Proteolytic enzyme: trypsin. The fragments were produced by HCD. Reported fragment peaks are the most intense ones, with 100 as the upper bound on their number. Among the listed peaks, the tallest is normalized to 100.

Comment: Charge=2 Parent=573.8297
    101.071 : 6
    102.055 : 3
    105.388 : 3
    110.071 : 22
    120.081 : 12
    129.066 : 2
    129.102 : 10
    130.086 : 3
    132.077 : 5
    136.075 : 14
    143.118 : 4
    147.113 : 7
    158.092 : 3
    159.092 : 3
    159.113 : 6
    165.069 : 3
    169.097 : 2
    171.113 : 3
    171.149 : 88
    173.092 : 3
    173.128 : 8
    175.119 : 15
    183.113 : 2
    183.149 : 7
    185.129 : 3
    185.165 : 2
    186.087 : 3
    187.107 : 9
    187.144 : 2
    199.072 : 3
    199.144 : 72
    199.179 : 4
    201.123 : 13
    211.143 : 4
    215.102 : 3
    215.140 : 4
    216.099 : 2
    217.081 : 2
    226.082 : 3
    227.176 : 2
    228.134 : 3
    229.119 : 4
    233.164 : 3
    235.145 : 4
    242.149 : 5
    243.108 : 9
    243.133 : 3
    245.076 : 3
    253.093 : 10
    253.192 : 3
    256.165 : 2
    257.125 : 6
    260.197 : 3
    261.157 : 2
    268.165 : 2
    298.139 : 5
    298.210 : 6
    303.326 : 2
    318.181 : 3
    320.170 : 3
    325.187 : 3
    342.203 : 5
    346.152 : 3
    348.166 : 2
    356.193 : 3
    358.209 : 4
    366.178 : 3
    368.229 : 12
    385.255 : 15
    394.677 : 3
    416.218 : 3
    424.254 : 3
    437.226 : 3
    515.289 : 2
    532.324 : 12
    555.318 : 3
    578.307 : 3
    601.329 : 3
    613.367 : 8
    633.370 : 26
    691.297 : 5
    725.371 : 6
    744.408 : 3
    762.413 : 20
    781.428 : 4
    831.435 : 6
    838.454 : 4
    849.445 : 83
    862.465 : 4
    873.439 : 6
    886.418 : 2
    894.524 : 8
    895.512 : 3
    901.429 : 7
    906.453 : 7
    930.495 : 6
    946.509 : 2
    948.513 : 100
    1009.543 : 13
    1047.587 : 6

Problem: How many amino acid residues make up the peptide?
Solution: Residues: 10.

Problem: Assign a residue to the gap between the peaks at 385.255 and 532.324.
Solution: Spacing 147.069 -> phenylalanine (F), residue mass 147.068.

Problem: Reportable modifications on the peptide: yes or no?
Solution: No, none to report.

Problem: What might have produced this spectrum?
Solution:
1. VVVSETFPLR (0.99)

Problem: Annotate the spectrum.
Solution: 948.51 y8+ | 171.15 a2+ | 849.45 y7+ | 199.14 b2+ | 633.37 y5+ | 385.26 y3+ | 175.12 y1+ | 532.32 y4+ | 368.23 y3-NH3+ | 120.08 F immonium | 187.11 internal VS | 183.15 internal PL-CO | 298.21 b3+ | 930.50 y8-H2O+ | 1047.59 y9+ | 159.11 internal VS-CO | 831.44 y7-H2O+ | 211.14 internal PL | 199.07 internal SE-H2O | 744.41 y6-H2O+ | 416.22 y7-H2O++ | 158.09 y1-NH3+ | 102.06 E immonium | 217.08 internal SE | 169.10 internal VS-H2O

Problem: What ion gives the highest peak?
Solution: At m/z 948.513 the ion is y8+, which denotes the last 8 residues (VSETFPLR), charge 1+.

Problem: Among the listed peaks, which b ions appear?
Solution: b2 and b3.